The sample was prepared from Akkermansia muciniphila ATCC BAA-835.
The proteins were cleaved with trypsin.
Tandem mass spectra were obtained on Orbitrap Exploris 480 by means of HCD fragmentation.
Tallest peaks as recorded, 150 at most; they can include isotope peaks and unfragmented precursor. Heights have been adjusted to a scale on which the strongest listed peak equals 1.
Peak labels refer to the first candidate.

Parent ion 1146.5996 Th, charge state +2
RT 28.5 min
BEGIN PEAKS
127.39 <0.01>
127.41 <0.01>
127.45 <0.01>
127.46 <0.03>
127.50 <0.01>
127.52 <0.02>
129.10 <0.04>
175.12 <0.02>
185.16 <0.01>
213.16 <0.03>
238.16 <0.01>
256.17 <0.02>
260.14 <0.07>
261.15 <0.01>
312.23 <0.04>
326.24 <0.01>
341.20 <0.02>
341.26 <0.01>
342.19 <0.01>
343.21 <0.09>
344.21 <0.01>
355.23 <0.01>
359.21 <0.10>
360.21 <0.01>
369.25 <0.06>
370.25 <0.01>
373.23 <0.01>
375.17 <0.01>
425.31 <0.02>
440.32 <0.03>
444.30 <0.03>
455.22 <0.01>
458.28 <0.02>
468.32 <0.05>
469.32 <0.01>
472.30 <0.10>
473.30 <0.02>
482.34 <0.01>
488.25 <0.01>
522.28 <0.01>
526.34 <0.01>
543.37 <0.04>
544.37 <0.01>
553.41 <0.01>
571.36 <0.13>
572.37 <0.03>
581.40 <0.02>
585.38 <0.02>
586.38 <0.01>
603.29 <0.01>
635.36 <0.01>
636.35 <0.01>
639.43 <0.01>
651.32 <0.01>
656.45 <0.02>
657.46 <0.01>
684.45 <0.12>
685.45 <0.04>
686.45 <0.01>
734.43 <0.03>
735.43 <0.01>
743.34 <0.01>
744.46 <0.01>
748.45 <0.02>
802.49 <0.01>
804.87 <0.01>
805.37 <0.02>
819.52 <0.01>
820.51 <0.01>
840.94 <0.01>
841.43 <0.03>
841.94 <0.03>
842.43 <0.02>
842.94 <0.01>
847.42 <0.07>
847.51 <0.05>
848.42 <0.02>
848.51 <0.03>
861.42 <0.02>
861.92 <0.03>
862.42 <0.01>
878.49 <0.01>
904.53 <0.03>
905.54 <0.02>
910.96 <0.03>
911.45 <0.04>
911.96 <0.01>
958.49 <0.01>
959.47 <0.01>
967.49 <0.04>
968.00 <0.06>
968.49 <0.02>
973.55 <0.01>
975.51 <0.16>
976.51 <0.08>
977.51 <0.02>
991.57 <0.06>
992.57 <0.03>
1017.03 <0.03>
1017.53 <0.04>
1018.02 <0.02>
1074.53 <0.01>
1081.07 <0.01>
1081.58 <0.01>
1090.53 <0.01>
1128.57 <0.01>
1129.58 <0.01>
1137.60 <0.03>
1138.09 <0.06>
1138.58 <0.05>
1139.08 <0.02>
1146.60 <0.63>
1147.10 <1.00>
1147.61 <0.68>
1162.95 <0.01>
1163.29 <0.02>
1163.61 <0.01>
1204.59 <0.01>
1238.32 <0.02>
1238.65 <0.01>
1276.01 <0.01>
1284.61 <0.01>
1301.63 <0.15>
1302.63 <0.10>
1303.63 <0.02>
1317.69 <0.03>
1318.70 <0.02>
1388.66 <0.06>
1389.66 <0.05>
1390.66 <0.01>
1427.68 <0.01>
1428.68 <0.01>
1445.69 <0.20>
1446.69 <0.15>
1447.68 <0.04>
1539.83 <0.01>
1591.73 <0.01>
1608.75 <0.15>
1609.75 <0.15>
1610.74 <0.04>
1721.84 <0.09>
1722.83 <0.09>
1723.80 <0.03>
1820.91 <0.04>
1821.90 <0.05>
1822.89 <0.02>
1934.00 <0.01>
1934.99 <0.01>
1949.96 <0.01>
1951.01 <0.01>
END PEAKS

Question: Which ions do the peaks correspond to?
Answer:
175.12: y1
343.21: y3
603.29: y5
847.42: y7
975.51: y8
1090.53: y9
1204.59: y10
1301.63: y11
651.32: y11++
1388.66: y12
1445.69: y13
1608.75: y14
804.87: y14++
1721.84: y15
861.42: y15++
1934.00: y17
967.49: y17++
1017.03: y18++
1081.07: y19++
260.14: b2
359.21: b3
472.30: b4
571.36: b5
684.45: b6
847.51: b7
904.53: b8
991.57: b9
1317.69: b12
455.22: y4-NH3
958.49: y8-NH3
1284.61: y11-NH3
1427.68: y13-H2O
1591.73: y14-NH3
341.20: b3-H2O
342.19: b3-NH3
973.55: b9-H2O
444.30: a4
543.37: a5
656.45: a6
819.52: a7
1137.60: precursor-H2O++
1138.09: precursor-NH3++
1146.60: precursor++
185.16: VI-CO internal
213.16: VI internal
312.23: VIV internal
326.24: IVI internal
341.26: KVI internal
425.31: VIVI internal
440.32: KVIV internal
488.25: DKPF internal
261.15: b2 iso1
344.21: y3 iso1
473.30: b4 iso1
544.37: a5 iso1
572.37: b5 iso1
657.46: a6 iso1
685.45: b6 iso1
805.37: y14++ iso1
820.51: a7 iso1
848.42: y7 iso1
848.51: b7 iso1
861.92: y15++ iso1
862.42: y15++ iso2
905.54: b8 iso1
968.00: y17++ iso1
968.49: y17++ iso2
976.51: y8 iso1
977.51: y8 iso2
992.57: b9 iso1
1017.53: y18++ iso1
1081.58: y19++ iso1
1147.10: precursor++ iso1
1147.61: precursor++ iso2
1302.63: y11 iso1
1303.63: y11 iso2
1318.70: b12 iso1
1389.66: y12 iso1
1390.66: y12 iso2
1428.68: y13-H2O iso1
1446.69: y13 iso1
1447.68: y13 iso2
1609.75: y14 iso1
1934.99: y17 iso1

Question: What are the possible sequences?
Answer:
#1 MKVIVIYGSPNDKPFMEPAR (99%)

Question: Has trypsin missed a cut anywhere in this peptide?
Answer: 1, located after K2.

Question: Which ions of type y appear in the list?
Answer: y1, y3, y5, y7, y8, y9, y10, y11, y12, y13, y14, y15, y17, y18 and y19.

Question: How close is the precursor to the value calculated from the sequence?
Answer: Compared with the calculated m/z (1146.5976), the error amounts to +1.8 ppm.